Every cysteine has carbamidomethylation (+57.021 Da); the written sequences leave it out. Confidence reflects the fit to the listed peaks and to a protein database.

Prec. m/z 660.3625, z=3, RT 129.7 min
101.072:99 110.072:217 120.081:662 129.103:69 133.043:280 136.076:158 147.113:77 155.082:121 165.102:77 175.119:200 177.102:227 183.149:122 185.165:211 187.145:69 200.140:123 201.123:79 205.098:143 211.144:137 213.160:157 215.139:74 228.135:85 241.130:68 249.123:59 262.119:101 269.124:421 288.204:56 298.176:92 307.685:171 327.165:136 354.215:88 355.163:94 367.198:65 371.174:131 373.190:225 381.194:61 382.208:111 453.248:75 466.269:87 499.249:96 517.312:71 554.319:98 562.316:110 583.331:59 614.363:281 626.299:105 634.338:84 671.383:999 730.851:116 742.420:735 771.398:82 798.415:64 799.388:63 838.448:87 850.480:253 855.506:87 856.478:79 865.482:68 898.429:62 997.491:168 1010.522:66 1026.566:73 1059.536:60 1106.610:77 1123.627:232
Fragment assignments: 175.12 y1 +R; 288.20 y2 +L; 517.31 y4 +TQ; 614.36 y5 +P; 307.69 y5^2+; 671.38 y6 +G; 742.42 y7 +A; 855.51 y8 +L; 1026.57 y10 +GN; 1123.63 y11 +P; 562.32 y11^2+; 213.16 b2 +VI; 373.19 b3 +C; 583.33 b5 +PI; 1010.52 b10; 1106.61 y11-NH3; 838.45 b8-H2O; 185.17 a2; 155.08 int(PG); 183.15 int(PI-CO); 200.14 int(NL-CO); 201.12 int(IS); 211.14 int(PI); 228.14 int(NL); 269.12 int(PGN); 298.18 int(PIS); 327.17 int(PTQ); 371.17 int(ICP); 382.21 int(PGNL); 453.25 int(PGNLA); 101.07 Q immonium; 133.04 C(cam) immonium
Leading candidate: VICPISSVPGNLAGPTQLR 99%
Calculated monoisotopic mass: 1978.0670 Da; Backbone bonds with an ion: 13 of 18; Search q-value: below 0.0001; Observed mass: 1978.066 Da

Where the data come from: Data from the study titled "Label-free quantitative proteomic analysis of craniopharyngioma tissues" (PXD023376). The sample material stems from Homo sapiens. Experimental condition: material: tumor tissue; clinical group: adamantinomatous craniopharyngioma. Protease used: trypsin. Measured on Q Exactive Plus (HCD).